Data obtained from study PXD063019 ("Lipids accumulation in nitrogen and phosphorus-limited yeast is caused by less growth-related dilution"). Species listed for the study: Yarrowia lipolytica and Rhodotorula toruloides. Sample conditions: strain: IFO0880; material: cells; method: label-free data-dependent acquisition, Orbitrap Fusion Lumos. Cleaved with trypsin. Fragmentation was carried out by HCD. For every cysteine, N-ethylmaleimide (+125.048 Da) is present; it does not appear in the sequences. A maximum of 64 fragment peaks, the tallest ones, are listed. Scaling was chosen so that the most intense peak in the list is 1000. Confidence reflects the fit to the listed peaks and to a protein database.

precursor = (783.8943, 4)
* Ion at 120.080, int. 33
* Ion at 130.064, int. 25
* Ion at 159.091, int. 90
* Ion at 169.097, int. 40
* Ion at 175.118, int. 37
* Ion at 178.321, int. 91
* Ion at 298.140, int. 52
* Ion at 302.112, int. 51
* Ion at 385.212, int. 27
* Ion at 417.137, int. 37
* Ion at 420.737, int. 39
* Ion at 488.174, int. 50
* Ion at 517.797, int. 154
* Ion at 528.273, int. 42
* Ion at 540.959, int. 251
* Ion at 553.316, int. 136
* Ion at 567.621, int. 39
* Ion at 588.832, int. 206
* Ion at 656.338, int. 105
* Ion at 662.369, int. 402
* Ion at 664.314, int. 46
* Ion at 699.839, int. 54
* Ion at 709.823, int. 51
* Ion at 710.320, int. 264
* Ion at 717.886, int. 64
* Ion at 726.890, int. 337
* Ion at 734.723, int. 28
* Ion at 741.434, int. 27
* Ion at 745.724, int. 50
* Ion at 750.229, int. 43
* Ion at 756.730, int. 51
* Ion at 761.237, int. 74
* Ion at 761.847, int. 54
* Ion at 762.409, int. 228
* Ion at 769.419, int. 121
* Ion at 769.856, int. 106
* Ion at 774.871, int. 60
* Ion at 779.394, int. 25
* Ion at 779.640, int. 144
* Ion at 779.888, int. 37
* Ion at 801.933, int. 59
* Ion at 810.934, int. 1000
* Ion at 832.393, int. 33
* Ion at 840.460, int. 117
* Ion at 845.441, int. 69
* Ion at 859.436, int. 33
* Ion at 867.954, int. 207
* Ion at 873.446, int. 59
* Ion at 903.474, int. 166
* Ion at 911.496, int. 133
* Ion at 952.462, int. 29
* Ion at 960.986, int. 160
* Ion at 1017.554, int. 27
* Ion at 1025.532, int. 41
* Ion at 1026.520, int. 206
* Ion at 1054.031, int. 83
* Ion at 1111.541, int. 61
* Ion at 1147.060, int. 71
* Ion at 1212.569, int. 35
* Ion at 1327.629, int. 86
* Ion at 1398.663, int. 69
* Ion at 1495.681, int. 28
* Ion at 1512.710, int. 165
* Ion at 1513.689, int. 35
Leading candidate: RELEQLAADWDANPAEFAAPPAAAAPQRR (almost certain)
Modifications: none | Measured neutral mass: 3131.548 Da | Order not shown by the fragments: R1-E4, A22-R28
Ion assignments:
* Ion at 120.080, int. 33 [imm. F]
* Ion at 130.064, int. 25 [unknown]
* Ion at 159.091, int. 90 [imm. W]
* Ion at 169.097, int. 40 [internal PA]
* Ion at 175.118, int. 37 [y1+]
* Ion at 178.321, int. 91 [unknown]
* Ion at 298.140, int. 52 [internal PAE]
* Ion at 302.112, int. 51 [internal DW]
* Ion at 385.212, int. 27 [b6++]
* Ion at 417.137, int. 37 [unknown]
* Ion at 420.737, int. 39 [b7++]
* Ion at 488.174, int. 50 [internal ADWD]
* Ion at 517.797, int. 154 [y10++]
* Ion at 528.273, int. 42 [b4+]
* Ion at 540.959, int. 251 [y16+++]
* Ion at 553.316, int. 136 [y11++]
* Ion at 567.621, int. 39 [unknown]
* Ion at 588.832, int. 206 [y12++]
* Ion at 656.338, int. 105 [b5+]
* Ion at 662.369, int. 402 [y13++]
* Ion at 664.314, int. 46 [b11++]
* Ion at 699.839, int. 54 [b12++]
* Ion at 709.823, int. 51 [unknown]
* Ion at 710.320, int. 264 [unknown]
* Ion at 717.886, int. 64 [y14-H2O++]
* Ion at 726.890, int. 337 [y14++]
* Ion at 734.723, int. 28 [unknown]
* Ion at 741.434, int. 27 [unknown]
* Ion at 745.724, int. 50 [unknown]
* Ion at 750.229, int. 43 [unknown]
* Ion at 756.730, int. 51 [unknown]
* Ion at 761.237, int. 74 [unknown]
* Ion at 761.847, int. 54 [unknown]
* Ion at 762.409, int. 228 [y15++]
* Ion at 769.419, int. 121 [b6+]
* Ion at 769.856, int. 106 [unknown]
* Ion at 774.871, int. 60 [unknown]
* Ion at 779.394, int. 25 [parent-H2O++++]
* Ion at 779.640, int. 144 [parent-NH3++++]
* Ion at 779.888, int. 37 [parent-NH3++++ 13C]
* Ion at 801.933, int. 59 [y16-H2O++]
* Ion at 810.934, int. 1000 [y16++]
* Ion at 832.393, int. 33 [b15-NH3++]
* Ion at 840.460, int. 117 [b7+]
* Ion at 845.441, int. 69 [unknown]
* Ion at 859.436, int. 33 [y17-NH3++]
* Ion at 867.954, int. 207 [y17++]
* Ion at 873.446, int. 59 [unknown]
* Ion at 903.474, int. 166 [y18++]
* Ion at 911.496, int. 133 [b8+]
* Ion at 952.462, int. 29 [unknown]
* Ion at 960.986, int. 160 [y19++]
* Ion at 1017.554, int. 27 [y10-NH3+]
* Ion at 1025.532, int. 41 [unknown]
* Ion at 1026.520, int. 206 [b9+]
* Ion at 1054.031, int. 83 [y20++]
* Ion at 1111.541, int. 61 [y21++]
* Ion at 1147.060, int. 71 [b21++]
* Ion at 1212.569, int. 35 [unknown]
* Ion at 1327.629, int. 86 [b11+]
* Ion at 1398.663, int. 69 [b12+]
* Ion at 1495.681, int. 28 [b13-NH3+]
* Ion at 1512.710, int. 165 [b13+]
* Ion at 1513.689, int. 35 [unknown]